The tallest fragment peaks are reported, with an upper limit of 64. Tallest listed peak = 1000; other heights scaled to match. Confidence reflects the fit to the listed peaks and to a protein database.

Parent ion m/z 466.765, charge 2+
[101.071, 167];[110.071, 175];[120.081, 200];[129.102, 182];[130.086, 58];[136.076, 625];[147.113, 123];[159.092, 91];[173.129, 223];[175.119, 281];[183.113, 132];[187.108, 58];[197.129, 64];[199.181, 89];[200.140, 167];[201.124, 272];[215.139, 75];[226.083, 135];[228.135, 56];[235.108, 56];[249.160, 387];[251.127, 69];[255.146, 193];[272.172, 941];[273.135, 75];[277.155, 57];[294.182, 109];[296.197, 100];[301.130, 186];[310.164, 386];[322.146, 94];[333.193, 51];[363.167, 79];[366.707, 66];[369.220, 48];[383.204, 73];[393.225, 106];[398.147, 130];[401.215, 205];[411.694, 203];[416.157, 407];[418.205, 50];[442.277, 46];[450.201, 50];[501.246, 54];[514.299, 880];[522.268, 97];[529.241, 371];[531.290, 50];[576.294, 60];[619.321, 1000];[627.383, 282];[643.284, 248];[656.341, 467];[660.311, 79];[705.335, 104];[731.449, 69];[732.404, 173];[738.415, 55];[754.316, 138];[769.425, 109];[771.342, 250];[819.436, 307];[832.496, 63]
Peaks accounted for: 175.119 y1 +R; 393.225 y3 +AF; 522.268 y4 +E; 619.321 y5 +P; 310.164 y5++; 732.404 y6 +L; 366.707 y6++; 819.436 y7 +S; 201.124 b2 +IS; 401.215 y7-H2O++; 183.113 b2-H2O; 296.197 b3-H2O; 173.129 a2; 120.081 immonium F
Best candidate: ISLPEAFR 99%
Modified residues: none
Elemental formula: C43H69N11O12
Calculated monoisotopic mass: 931.5127 Da
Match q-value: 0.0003
Precursor neutral mass: 931.515 Da
Probably mixed in: HYDLNQLLEPR (3+, m/z 466.58): 272.172 y2; 301.130 b2; 416.157 b3; 514.299 y4; 529.241 b4; 627.383 y5; 643.284 b5; 771.342 b6

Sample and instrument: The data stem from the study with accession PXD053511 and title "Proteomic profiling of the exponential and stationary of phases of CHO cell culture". Origin (species): Cricetulus griseus. A non-antibody-producing CHO-K1GS cell line was grown in shake flasks to compare the proteome of exponential and stationary growth phases. Cells were harvested at 96 h (exponential, n = 4 flasks) and at 168 h (stationary, n = 4 flasks) after seeding. The sample: strain: CHO-K1GS (non-antibody producing); material: cell pellet; medium: CD FortiCHO with 4 mM L-glutamine; treatment: cycloheximide before harvest; dose: 100 µg/ml for 5 min; time: 96 h (exponential phase). Digestion of the proteins employed trypsin. Acquisition: HCD on Orbitrap Eclipse.